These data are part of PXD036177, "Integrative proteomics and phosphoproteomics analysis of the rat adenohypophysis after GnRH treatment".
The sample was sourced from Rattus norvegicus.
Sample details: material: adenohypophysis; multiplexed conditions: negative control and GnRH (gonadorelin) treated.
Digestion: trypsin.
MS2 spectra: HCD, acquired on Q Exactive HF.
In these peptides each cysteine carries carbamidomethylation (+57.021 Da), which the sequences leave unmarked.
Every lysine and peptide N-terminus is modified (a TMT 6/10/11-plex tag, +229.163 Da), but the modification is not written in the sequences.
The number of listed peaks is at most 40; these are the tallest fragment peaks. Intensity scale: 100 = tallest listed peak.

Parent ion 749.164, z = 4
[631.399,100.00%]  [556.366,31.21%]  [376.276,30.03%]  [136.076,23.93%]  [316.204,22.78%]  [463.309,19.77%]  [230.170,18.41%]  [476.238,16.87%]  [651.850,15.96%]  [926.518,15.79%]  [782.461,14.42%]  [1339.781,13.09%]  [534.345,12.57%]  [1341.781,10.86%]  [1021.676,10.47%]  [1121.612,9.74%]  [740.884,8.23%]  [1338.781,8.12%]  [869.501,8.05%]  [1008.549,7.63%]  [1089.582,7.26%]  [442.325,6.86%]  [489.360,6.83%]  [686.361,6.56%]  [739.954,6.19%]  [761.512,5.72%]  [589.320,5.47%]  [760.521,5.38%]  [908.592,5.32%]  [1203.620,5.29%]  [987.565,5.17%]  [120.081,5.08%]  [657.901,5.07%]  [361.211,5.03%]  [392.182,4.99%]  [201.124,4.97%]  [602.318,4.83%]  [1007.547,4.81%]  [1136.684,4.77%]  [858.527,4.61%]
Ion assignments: y1 376.276; y2 463.309; y3 534.345; y4 631.399; y4++ 316.204; y6 858.527; y7 987.565; b2 442.325; b3 556.366; b5 782.461; b6 869.501; b7 926.518; b8 1089.582; b9 1203.620; internal-SL 201.124; internal-LYD 392.182; Imm-Y 136.076; whole tag 230.170
Interpretation: LVNPESGYNVSLLYDLENLPASK
P(correct): 99%
Mods: only the fixed ones | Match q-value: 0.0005 | Measured neutral mass: 2992.627 Da | Termini: one end was not made by the enzyme | Order not shown by the fragments: L1-V2, P4-E5, V10-L16, N18-L19